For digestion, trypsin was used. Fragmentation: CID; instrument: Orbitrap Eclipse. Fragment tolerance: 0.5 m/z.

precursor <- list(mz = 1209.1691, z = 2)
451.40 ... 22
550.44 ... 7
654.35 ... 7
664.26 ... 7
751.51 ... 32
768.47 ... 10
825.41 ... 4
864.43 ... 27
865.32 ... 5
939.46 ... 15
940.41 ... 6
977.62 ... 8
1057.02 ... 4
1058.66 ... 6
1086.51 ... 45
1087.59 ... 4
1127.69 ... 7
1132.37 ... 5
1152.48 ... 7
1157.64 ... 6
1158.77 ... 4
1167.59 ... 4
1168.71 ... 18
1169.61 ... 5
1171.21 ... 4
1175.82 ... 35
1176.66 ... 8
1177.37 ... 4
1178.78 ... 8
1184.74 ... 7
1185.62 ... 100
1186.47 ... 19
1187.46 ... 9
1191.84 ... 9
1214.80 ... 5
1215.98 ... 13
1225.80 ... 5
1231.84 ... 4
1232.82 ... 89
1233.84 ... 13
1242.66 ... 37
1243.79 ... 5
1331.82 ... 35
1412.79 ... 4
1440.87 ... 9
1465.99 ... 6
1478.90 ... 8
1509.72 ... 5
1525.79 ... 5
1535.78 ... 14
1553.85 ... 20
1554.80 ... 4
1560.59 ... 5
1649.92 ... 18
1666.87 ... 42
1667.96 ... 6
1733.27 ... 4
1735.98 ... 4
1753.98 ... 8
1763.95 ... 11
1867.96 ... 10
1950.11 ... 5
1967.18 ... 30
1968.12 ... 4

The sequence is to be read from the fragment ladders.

Converting the precursor at m/z 1209.1691 (2+) to neutral mass gives 2416.324 Da.

y ladder, read from the C-terminal end, beginning with water plus a proton (19.018):
y1 451.40: +432.38 = K(+304.21)
y2 550.44: +99.04 = V
y4 751.51: +201.07 = perhaps N + S (order unknown)
y5 864.43: +112.92 = L/I
y6 977.62: +113.19 = L/I
y8 1175.82: +198.20 = perhaps P + T, or V + V (order unknown)
y9 1232.82: +57.00 = G
y10 1331.82: +99.00 = V
y11 1478.90: +147.08 = F
y 1763.95: +285.05 = perhaps E + R, or V + W (order unknown)
Subtracting the last y ion from MH+: 653.38 = perhaps W + Y, after taking off the terminal +304.21 (order unknown)

Starting from a proton (1.007), the b series reads from the N-terminus:
b 654.35: +653.34 = perhaps W + Y, after taking off the terminal +304.21 (order unknown)
b 768.47: +114.12 = N
b 825.41: +56.94 = G
b 939.46: +114.05 = N
b 1086.51: +147.05 = F
b 1185.62: +99.11 = V
b 1242.66: +57.04 = G
b 1440.87: +198.21 = perhaps P + T, or V + V (order unknown)
b 1553.85: +112.98 = L/I
b 1666.87: +113.02 = L/I
b 1753.98: +87.11 = S
b 1867.96: +113.98 = N
b 1967.18: +99.22 = V
Beyond the last b ion, up to the whole peptide (MH+, less water): 432.14 = K(+304.21)

Putting the steps together: {653.34}NGNFVG{198.21}LLSNVK[TMTpro]. This is not a full sequence. Read L as L or I.

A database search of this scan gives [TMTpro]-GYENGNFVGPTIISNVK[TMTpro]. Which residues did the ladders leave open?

653.34 = [TMTpro]-GYE (calculated 653.335)
198.21 = PT (calculated 198.100)
The whole peptide comes to 2416.325 Da, against 2416.324 measured.

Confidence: 99%
Peak identities: y1 at 451.40, y2 at 550.44, b3 at 654.35, y4 at 751.51, b4 at 768.47, b5 at 825.41, y5 at 864.43, y5 isotope at 865.32, b6 at 939.46, b6 isotope at 940.41, y6 at 977.62, a7 at 1058.66, b7 at 1086.51, b7 isotope at 1087.59, b8-H2O at 1167.59, b8-NH3 at 1168.71, b8-NH3 isotope at 1169.61, y8 at 1175.82, y8 isotope at 1176.66, b8 at 1185.62, b8 isotope at 1186.47, y9-H2O at 1214.80, y9 at 1232.82, y9 isotope at 1233.84, b9 at 1242.66, b9 isotope at 1243.79, y10 at 1331.82, a11 at 1412.79, b11 at 1440.87, y11 at 1478.90, a12 at 1525.79, b12-H2O at 1535.78, b12 at 1553.85, b12 isotope at 1554.80, y13 or b13-NH3 at 1649.92, b13 at 1666.87, b13 isotope at 1667.96, b14-H2O at 1735.98, b14 at 1753.98, y14 at 1763.95, b15 at 1867.96, b16-NH3 at 1950.11, b16 at 1967.18, b16 isotope at 1968.12